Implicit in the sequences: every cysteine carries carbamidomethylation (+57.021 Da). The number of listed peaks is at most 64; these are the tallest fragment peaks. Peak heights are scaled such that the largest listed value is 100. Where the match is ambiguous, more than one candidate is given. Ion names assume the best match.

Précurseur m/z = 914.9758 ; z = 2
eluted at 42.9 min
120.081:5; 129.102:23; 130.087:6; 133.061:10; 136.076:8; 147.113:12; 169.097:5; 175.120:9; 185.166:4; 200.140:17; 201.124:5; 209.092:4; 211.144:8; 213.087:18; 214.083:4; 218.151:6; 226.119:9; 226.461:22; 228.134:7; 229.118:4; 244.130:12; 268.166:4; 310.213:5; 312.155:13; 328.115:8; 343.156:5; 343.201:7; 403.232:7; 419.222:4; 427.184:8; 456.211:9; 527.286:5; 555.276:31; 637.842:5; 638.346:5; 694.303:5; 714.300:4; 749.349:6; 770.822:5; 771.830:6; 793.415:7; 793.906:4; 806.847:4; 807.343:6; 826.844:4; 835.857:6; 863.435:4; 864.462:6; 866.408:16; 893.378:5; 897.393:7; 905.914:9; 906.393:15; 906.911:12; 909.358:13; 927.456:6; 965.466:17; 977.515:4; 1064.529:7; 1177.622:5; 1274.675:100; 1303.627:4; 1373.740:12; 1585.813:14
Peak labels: 175.120 (y1 +R), 866.408 (y7), 965.466 (y8 +V), 1064.529 (y9 +V), 1177.622 (y10 +L), 1274.675 (y11 +P), 637.842 (y11(2+)), 1373.740 (y12 +V), 1585.813 (y14 +PD), 793.415 (y14(2+)), 244.130 (b2 +KD), 456.211 (b4 +PD), 555.276 (b5 +V), 226.119 (b2-H2O), 527.286 (a5), 201.124 (int. EV-CO), 211.144 (int. PL), 213.087 (int. DP), 229.118 (int. EV), 310.213 (int. VPL), 312.155 (int. PDV), 328.115 (int. DPD), 427.184 (int. DPDV), 120.081 (imm F), 638.346 (y11(2+) iso1)
Proposed sequence: KDPDVPLVVSEVNFDR, probability 99%
Calculated monoisotopic mass: 1827.9367 Da | Share of listed intensity explained: 53% | Cleavages seen: 8 of 15 | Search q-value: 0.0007 | Order not fixed by the main ion series: K1-D2, P3-D4, S10-D15

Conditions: Sample details: organism: Mycobacterium smegmatis; material: cell lysate immunoprecipitate; treatment: anti-FLAG pull-down; time: 12 h growth. The protease used was trypsin. Acquired on orbitrap with HCD.